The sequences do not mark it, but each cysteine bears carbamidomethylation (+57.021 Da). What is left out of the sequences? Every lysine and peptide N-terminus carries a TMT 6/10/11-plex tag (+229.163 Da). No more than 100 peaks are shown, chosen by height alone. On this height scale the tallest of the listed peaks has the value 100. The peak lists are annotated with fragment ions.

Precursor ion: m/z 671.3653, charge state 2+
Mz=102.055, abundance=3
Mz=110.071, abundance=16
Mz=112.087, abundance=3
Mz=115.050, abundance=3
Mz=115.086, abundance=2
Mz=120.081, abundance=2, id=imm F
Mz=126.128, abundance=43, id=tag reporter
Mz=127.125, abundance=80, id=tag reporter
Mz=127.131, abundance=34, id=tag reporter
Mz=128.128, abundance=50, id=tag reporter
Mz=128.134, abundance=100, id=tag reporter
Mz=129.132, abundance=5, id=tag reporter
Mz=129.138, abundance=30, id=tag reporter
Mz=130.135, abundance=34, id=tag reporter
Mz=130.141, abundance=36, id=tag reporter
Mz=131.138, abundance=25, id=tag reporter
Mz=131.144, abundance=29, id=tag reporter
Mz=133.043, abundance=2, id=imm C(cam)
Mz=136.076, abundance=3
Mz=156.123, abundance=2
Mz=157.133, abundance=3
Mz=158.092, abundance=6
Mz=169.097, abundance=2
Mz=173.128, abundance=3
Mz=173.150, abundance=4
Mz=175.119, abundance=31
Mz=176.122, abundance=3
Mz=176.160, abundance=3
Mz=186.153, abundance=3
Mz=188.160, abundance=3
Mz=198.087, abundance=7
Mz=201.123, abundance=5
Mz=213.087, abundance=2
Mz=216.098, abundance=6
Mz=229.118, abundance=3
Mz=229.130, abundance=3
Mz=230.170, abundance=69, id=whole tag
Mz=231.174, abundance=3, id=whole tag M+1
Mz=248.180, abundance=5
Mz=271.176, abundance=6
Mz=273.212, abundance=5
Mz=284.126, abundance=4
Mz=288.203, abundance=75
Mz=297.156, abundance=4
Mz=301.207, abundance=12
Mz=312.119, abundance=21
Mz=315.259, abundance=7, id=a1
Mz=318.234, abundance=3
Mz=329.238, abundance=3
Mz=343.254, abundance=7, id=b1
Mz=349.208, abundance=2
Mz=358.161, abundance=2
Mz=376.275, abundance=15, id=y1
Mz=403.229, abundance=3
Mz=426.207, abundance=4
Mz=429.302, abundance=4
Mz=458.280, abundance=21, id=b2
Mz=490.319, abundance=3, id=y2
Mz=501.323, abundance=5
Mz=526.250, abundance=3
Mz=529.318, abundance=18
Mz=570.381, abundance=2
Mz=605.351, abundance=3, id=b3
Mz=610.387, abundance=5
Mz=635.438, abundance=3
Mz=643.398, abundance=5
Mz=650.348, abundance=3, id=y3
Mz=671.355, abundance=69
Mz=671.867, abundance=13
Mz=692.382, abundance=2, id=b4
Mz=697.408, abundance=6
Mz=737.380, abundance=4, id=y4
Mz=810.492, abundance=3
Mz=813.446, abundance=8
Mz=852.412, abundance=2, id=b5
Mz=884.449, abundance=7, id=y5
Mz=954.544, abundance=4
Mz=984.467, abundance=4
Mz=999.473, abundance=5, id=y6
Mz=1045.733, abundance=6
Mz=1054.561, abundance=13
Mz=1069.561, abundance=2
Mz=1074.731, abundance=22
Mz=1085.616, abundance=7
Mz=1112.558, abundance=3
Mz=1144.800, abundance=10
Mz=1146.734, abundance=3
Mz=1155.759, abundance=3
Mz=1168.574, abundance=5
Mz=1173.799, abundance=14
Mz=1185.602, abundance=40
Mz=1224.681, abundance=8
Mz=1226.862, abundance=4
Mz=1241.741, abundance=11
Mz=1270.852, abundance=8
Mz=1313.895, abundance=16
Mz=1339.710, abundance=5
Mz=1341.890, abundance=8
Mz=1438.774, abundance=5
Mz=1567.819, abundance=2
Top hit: LDFSCNK
Match confidence: 90%
PTMs: only the fixed ones; Calculated monoisotopic mass: 1340.7164 Da; Error: -0.3 ppm; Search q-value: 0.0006; Observed mass: 1340.716 Da

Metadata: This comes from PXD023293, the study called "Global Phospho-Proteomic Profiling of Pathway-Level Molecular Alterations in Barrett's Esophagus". The biological source of the sample is Homo sapiens. Proteolysis was carried out with trypsin. Data acquired on Q Exactive HF-X. Charge deconvolution was applied to those fragments whose charge was readable.